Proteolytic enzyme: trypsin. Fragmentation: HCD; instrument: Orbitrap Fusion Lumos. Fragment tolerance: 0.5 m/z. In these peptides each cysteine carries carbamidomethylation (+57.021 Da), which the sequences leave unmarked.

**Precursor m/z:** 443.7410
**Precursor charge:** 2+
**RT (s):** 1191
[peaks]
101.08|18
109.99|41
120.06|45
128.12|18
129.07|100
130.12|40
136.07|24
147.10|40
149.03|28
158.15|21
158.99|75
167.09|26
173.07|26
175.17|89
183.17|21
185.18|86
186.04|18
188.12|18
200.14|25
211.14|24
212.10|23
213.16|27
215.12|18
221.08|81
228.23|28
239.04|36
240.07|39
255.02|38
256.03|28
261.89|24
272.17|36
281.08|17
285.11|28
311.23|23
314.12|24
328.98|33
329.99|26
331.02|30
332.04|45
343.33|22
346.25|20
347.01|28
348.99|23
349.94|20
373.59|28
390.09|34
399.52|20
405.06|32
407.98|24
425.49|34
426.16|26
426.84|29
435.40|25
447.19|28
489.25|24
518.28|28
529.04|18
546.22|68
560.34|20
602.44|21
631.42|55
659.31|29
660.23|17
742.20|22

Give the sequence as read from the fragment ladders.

The 2+ precursor at m/z 443.7410 corresponds to a neutral mass of 885.467 Da.

y series, reading in from the C-terminus, initial value water plus a proton (19.018):
y1 175.17: +156.15 = R
y3 347.01: +171.84 = maybe A + T, or D + G; order not shown
y5 489.25: +142.24 = a mass that would fit A + A
y6 546.22: +56.97 = G
y7 659.31: +113.09 = L/I
Step from the last y ion to MH+: 227.16 = maybe A + R, or K/Q + V, or L/I + N; order not shown

Starting from a proton (1.007), the b series reads from the N-terminus:
b ion 129.07: +128.06 = maybe K/Q, or A + G; order not shown
b ion 228.23: +99.16 = V

The steps fix <128.06>VLG<142.24><171.84>R, where a mass stands for residues that they leave open. Mass does not tell L from I, so L stands for either.

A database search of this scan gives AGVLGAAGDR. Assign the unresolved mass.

- AG: calculated 128.059, observed 128.06
- AA: calculated 142.074, observed 142.24
- GD: calculated 172.048, observed 171.84
The whole peptide comes to 885.467 Da, against 885.467 measured.

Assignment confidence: fairly confident, 85%
Close rivals: NLLGAENR, doubtful, 10%
Peak assignments (best match): a2 (101.08), b2 (129.07), y1 (175.17), a3 (200.14), b3 (228.23), y3 (347.01), y5 (489.25), y6 (546.22), y7 (659.31)